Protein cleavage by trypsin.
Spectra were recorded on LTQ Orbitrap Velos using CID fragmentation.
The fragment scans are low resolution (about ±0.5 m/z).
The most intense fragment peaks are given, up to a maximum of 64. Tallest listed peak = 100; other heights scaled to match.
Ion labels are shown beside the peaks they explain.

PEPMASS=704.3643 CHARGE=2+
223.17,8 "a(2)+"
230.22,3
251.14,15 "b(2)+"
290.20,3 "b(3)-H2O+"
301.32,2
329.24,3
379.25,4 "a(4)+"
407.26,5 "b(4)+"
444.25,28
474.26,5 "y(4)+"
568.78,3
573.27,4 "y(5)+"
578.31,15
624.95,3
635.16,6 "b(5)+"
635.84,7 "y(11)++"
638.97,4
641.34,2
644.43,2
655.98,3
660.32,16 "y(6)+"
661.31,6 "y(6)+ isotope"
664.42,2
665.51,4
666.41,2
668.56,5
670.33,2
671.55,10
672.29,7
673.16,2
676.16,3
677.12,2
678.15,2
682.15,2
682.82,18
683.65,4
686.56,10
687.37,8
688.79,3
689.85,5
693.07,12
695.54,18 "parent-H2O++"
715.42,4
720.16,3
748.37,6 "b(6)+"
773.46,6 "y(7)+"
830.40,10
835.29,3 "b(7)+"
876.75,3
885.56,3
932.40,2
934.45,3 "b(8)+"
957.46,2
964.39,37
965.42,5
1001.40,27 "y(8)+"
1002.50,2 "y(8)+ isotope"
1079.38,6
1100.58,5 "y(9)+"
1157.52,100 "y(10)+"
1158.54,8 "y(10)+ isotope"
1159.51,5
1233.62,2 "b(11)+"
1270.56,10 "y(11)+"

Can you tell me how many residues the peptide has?
12 residues long.

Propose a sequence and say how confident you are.
HIGVC[Nethylmaleimide]ISVANNR
Match confidence: 90%
Close rivals: HLGVC[Nethylmaleimide]ISVANNR [10%]
The sequence fits with Ile and with Leu.

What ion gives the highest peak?
m/z: 1157.52 | Ion: y(10)+ | Description: the last 10 residues (GVCISVANNR), charge 1+

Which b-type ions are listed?
b2, b4, b5, b6, b7, b8 and b11.

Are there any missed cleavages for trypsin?
No.

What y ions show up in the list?
y4, y5, y6, y7, y8, y9, y10 and y11.